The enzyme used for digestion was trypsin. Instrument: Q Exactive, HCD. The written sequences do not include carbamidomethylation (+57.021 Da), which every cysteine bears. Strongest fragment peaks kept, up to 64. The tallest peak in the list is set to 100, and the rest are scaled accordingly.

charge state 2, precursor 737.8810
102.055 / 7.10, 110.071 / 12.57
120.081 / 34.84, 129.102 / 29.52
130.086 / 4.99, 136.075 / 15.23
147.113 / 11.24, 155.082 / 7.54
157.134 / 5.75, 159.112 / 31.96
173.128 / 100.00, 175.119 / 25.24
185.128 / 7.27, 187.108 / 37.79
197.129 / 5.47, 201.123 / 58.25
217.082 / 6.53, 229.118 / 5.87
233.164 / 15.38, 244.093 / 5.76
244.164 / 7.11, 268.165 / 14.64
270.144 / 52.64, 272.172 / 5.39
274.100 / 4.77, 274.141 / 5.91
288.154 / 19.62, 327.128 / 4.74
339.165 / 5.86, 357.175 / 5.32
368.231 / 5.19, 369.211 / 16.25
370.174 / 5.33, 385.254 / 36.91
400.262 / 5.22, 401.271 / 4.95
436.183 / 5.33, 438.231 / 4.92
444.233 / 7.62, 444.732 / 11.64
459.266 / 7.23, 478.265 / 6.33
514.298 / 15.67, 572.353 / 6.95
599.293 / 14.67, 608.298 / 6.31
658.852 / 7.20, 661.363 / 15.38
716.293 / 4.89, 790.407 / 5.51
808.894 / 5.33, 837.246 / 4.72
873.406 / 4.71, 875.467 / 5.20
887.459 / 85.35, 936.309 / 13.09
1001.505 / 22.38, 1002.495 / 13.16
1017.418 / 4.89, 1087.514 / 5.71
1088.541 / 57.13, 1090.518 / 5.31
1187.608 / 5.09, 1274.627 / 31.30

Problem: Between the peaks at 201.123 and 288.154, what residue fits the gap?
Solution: The peaks are 87.031 apart, matching serine (S) with residue mass 87.032.

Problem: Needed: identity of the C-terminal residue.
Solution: That is arginine (R).

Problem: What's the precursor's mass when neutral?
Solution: Neutral mass = 2 × (m/z − 1.00728) = 1473.747 Da.

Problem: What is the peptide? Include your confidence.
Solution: SISVSNPEFEPLR 99%

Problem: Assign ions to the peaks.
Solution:
y1	175.119
y3	385.254
y4	514.298
y5	661.363
y6	790.407
y7	887.459
y7^2	444.233
y8	1001.505
y9	1088.541
y10	1187.608
y11	1274.627
b2	201.123
b3	288.154
b10	1090.518
y3-17	368.231
b3-18	270.144
b4-18	369.211
a2	173.128
int. SV-28	159.112
int. SV	187.108
int. SVS	274.141
Imm-E	102.055
Imm-F	120.081

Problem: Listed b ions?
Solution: b2, b3 and b10.

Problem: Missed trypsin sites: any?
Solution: No.

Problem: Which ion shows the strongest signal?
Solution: That peak, m/z 173.128, is a2: the first 2 residues (SI), charge 1+, minus CO.

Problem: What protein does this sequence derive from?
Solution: Uncharacterized protein (TRIADDRAFT_62630, B3SED8, Trichoplax adhaerens), residues 299 to 311.